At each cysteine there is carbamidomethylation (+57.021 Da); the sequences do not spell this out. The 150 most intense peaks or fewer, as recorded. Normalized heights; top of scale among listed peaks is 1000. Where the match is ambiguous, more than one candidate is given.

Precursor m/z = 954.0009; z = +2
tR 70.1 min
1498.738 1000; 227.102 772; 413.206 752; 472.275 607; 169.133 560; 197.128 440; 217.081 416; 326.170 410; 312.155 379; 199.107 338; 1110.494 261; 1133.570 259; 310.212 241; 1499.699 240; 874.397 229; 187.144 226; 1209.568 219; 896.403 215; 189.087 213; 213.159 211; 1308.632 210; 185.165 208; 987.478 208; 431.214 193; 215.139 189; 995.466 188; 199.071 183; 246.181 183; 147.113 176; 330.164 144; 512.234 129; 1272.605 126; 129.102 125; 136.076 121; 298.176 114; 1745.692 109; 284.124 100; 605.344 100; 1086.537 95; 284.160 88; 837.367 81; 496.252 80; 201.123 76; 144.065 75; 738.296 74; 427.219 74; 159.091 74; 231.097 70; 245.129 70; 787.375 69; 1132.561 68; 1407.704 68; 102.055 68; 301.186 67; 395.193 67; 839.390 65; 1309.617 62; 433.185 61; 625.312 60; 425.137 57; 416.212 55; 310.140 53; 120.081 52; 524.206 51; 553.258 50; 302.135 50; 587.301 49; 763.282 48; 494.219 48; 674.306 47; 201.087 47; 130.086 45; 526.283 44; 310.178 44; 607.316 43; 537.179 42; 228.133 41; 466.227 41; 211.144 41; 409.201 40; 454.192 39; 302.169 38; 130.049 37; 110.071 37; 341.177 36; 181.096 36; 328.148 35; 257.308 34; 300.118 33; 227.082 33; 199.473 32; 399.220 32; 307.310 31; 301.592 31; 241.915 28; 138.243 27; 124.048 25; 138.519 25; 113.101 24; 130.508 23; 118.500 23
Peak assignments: y1 at 147.113; y2 at 310.178; y3 at 496.252; y5 at 787.375; y6 at 874.397; y7 at 987.478; y8 at 1086.537; y10 at 1272.605; y12 at 1498.738; b2 at 213.159; b3 at 310.212; y1-H2O at 129.102; y1-NH3 at 130.086; a2 at 185.165; int PEG at 284.124; int VPE at 326.170; int GEVL at 399.220; int PEGEV at 512.234; imm. E at 102.055; imm. Y at 136.076; imm. W at 159.091
Ranking:
- VLPVPEGEVLSYQWYK 99%
Mods: none
Formula: C92H135N19O25
Intensity explained: 27%
Bond coverage: 11 of 15
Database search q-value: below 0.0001
Protein match: Ig-like domain-containing protein (HMPREF9195_00510, A0AA87TFS6)
Residues the ladder does not order: V1-L2, P5-E6, G7-E8, Y12-Q13

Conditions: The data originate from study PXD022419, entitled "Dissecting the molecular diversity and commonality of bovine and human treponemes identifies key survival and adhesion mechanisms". Conditions of this sample: material: cell pellet. Proteolytic enzyme: trypsin. The measurements were made on Q Exactive.